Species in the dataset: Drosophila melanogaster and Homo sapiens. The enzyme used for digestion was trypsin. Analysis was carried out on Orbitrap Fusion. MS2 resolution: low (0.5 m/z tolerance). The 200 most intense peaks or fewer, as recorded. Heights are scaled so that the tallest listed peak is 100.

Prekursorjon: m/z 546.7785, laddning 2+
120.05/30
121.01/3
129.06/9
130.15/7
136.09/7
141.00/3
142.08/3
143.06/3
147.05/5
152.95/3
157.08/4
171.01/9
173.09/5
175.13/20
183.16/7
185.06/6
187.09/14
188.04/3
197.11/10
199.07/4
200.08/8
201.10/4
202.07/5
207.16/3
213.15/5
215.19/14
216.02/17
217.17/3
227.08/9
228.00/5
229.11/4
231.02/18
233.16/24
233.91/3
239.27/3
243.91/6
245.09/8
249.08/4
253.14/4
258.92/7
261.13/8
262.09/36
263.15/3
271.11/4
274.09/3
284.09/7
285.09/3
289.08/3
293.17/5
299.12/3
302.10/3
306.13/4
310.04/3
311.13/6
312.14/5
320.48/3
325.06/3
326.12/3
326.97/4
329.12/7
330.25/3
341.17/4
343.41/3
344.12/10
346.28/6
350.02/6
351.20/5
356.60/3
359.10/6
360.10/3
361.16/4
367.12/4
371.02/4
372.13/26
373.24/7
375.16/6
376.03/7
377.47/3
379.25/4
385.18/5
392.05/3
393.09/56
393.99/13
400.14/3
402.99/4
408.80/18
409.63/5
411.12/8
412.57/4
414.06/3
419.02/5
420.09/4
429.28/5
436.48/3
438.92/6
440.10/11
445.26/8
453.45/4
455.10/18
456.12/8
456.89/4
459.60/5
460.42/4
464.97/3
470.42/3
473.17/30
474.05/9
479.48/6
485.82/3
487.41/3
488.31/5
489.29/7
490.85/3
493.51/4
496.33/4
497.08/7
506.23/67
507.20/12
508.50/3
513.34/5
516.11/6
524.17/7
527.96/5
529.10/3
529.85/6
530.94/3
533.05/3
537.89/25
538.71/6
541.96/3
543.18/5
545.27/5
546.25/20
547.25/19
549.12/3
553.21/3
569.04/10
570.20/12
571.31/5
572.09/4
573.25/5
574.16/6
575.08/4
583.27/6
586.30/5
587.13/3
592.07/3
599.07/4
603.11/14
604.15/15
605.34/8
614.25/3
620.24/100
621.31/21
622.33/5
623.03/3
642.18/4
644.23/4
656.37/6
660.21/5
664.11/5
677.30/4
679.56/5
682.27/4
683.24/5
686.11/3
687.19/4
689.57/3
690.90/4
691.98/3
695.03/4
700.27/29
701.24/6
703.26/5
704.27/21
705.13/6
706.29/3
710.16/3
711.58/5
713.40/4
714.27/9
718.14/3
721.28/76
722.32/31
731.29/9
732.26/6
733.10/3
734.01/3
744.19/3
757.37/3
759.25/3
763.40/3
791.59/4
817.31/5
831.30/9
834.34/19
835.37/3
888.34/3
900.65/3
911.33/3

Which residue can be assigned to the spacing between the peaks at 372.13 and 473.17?
gap=101.04; residue=threonine (T); residue mass=101.05

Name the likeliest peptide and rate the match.
[Gln->pyro-Glu]-QFLTNLMSR
Chance of being right: 99%

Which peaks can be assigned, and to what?
620.24 y5+
721.28 y6+
506.23 y4+
393.09 y3+
262.09 y2+
722.32 y6+ M+1
473.17 b4+
120.05 Imm-F
700.27 b6+
372.13 b3+
537.89 parent-H2O++
621.31 y5+ M+1
704.27 y6-NH3+
175.13 y1+
834.34 y7+
231.02 a2+
455.10 b4-H2O+
393.99 y3+ M+1
507.20 y4+ M+1
570.20 b5-NH3+
344.12 a3+
831.30 b7+
474.05 b4+ M+1
373.24 b3+ M+1
705.13 y6-NH3+ M+1
701.24 b6+ M+1
571.31 b5-NH3+ M+1
682.27 b6-H2O+
835.37 y7+ M+1

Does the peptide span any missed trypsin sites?
None were missed.

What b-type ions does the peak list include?
b3, b4, b6 and b7.

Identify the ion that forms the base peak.
The ion at m/z 620.24 is y5+, corresponding to the last 5 residues (NLMSR), charge 1+.

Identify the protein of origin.
Splicing factor 3A subunit 1 (Sf3a1, Q9VEP9, Drosophila melanogaster), residues 165 to 173.